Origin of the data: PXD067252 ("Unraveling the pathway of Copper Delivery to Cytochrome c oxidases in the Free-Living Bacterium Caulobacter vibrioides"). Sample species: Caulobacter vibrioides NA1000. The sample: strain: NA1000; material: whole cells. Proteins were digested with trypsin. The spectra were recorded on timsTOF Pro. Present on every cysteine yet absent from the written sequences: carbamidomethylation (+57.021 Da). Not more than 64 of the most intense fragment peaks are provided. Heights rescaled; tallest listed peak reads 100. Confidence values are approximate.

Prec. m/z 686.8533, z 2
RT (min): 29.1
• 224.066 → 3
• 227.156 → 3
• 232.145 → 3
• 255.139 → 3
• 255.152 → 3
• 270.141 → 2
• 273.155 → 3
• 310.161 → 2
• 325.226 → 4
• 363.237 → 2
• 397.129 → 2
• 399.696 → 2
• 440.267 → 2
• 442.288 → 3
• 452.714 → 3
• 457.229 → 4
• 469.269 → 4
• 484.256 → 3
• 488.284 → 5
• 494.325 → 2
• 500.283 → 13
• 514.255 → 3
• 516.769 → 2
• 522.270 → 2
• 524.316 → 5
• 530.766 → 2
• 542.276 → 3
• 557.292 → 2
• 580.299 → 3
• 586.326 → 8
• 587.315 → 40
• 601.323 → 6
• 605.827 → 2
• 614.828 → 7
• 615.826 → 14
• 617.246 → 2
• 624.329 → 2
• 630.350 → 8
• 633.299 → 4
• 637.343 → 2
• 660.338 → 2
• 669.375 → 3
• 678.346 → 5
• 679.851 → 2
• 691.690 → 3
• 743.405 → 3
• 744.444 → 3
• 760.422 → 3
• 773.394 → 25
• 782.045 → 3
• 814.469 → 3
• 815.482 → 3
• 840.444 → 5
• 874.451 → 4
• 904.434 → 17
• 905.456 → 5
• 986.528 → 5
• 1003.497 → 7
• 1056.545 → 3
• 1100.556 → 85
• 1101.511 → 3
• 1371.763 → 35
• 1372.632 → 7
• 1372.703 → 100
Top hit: GSKPVMWSPVER
Confidence: secure
Calculated monoisotopic mass: 1371.6969 Da
Share of listed intensity explained: 59%
Bonds covered: 7 of 11
Organism: Caulobacter vibrioides
Precursor neutral mass: 1371.692 Da
Annotation: b3 (273.155) | internal KPV (325.226) | y4 (500.283) | y5 (587.315) | y10-H2O 2+ (605.827) | y10 2+ (614.828) | parent-NH3 2+ (678.346) | y6 (773.394) | y7 (904.434) | y8 (1003.497) | y9 (1100.556) | parent (1372.703)